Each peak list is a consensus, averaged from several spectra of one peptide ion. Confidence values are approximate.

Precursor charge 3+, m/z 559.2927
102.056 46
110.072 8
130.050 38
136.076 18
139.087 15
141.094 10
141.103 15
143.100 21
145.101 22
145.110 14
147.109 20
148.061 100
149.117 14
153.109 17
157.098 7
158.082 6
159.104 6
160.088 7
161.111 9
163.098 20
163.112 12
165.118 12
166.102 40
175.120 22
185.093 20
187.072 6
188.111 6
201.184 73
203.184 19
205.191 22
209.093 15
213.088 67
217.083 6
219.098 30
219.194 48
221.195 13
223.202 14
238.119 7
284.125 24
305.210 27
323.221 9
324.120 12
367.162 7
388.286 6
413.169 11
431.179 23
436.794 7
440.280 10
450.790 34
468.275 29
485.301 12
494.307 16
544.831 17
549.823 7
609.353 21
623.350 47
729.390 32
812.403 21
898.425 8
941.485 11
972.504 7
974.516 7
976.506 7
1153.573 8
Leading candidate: (itraq8)-YK(itraq8)SEEPDAE - confident
PTMs: an iTRAQ 8-plex tag on the N-terminus and an iTRAQ 8-plex tag on K2; Molecular formula: C59[13C]14H114N16[15N]2O26; Intensity explained: 40%; Cleavages seen: 6 of 8; Protein's organism: Escherichia coli
Peak identities: immonium E = 102.056 | y1-H2O = 130.050 | immonium Y = 136.076 | y1 = 148.061 | y2 = 219.098 | internal PDA = 284.125 | intact tag = 305.210 | y4-H2O = 413.169 | y4 = 431.179 | a1 = 440.280 | b2^2 = 450.790 | b1 = 468.275 | b3-H2O^2 = 485.301 | b3^2 = 494.307 | b4-H2O^2 = 549.823 | b5^2 = 623.350 | b7^2 = 729.390

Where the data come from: Material from Escherichia coli was analysed. Ion dissociation was performed by HCD.